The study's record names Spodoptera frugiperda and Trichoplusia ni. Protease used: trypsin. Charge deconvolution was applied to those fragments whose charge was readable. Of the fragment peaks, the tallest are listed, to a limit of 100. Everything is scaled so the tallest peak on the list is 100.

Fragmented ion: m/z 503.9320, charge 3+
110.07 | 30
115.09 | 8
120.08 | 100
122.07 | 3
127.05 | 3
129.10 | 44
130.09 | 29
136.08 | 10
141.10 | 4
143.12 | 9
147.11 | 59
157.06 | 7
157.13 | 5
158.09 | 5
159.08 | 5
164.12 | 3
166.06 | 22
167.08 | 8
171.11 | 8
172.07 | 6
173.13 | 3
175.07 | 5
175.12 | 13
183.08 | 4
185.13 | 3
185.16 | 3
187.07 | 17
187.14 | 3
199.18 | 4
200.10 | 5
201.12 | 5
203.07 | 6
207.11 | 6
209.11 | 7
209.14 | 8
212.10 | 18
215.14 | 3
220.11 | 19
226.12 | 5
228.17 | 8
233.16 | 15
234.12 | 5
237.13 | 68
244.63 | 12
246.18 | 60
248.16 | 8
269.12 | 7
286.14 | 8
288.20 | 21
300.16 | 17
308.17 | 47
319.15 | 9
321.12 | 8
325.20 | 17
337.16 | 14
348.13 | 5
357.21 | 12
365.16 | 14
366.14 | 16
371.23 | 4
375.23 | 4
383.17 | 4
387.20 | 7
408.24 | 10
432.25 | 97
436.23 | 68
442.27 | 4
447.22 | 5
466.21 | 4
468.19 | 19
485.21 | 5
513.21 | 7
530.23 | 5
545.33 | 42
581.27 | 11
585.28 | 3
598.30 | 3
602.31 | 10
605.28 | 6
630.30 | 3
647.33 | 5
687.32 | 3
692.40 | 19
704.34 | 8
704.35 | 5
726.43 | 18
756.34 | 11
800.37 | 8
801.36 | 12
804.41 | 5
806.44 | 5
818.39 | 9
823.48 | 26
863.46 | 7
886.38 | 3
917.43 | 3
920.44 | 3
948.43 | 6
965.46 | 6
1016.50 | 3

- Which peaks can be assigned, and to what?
  147.11,y1 +K
246.18,y2 +V
432.25,y4 +GE
545.33,y5 +I
692.40,y6 +F
806.44,y7 +N
863.46,y8 +G
237.13,b2 +VH
308.17,b3 +A
436.23,b4 +Q
647.33,b6 +PN
704.35,b7 +G
818.39,b8 +N
965.46,b9 +F
129.10,y1-H2O
130.09,y1-NH3
228.17,y2-H2O
357.21,y3-H2O
630.30,b6-NH3
687.32,b7-NH3
800.37,b8-H2O
801.36,b8-NH3
948.43,b9-NH3
209.14,a2
408.24,a4
143.12,internal IG-CO
159.08,internal GE-CO
171.11,internal IG
172.07,internal NG
187.07,internal GE
200.10,internal AQ
212.10,internal PN
226.12,internal QP
269.12,internal PNG
286.14,internal GEV
300.16,internal IGE
337.16,internal HAQ
383.17,internal PNGN
447.22,internal FIGE
110.07,Imm-H
120.08,Imm-F

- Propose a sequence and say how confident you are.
  VHAQPNGNFIGEVK
How sure: 99%
Alternative assignments: none

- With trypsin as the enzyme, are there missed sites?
  No missed cleavages.

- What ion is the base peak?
  The ion Imm-F accounts for m/z 120.08: the immonium ion of phenylalanine.

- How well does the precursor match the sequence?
  The calculated m/z is 503.9318, so the error is +0.4 ppm.

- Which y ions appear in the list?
  y1, y2, y4, y5, y6, y7 and y8.